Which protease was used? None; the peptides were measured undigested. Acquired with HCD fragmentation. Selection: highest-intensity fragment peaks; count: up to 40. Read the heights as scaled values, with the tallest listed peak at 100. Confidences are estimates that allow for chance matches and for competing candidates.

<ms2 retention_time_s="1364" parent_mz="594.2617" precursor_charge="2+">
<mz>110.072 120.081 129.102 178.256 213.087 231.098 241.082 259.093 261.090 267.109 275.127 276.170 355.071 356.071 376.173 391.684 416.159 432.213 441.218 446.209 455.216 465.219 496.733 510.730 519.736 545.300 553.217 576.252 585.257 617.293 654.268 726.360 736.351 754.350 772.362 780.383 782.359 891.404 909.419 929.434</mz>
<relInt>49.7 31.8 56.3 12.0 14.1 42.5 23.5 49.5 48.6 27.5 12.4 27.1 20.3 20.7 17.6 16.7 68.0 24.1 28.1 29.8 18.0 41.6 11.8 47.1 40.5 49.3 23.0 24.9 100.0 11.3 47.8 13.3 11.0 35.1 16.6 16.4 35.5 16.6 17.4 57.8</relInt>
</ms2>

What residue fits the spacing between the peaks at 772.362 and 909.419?
A gap of 137.057 fits histidine (H), residue mass 137.059.

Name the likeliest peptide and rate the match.
EEFKTHHEM, near certain, 99%

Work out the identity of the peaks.
416.159 y(3)
553.217 y(4)
654.268 y(5)
782.359 y(6)
391.684 y(6)^2
929.434 y(7)
465.219 y(7)^2
259.093 b(2)
772.362 b(6)
909.419 b(7)
455.216 b(7)^2
519.736 b(8)^2
261.090 y(2)-H2O
241.082 b(2)-H2O
617.293 b(5)-H2O
754.350 b(6)-H2O
891.404 b(7)-H2O
446.209 b(7)-H2O^2
510.730 b(8)-H2O^2
231.098 a(2)
585.257 prec-H2O^2
267.109 int. HE
275.127 int. HH
276.170 int. FK
376.173 int. THH
110.072 Imm-H
120.081 Imm-F

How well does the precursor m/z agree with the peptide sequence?
Error +1.0 ppm vs. calculated m/z 594.2611.

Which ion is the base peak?
m/z 585.257, ion prec-H2O^2, the whole peptide after loss of water.

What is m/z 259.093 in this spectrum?
m/z 259.093 = b(2); the first 2 residues (EE), charge 1+.

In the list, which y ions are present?
y3, y4, y5, y6 and y7.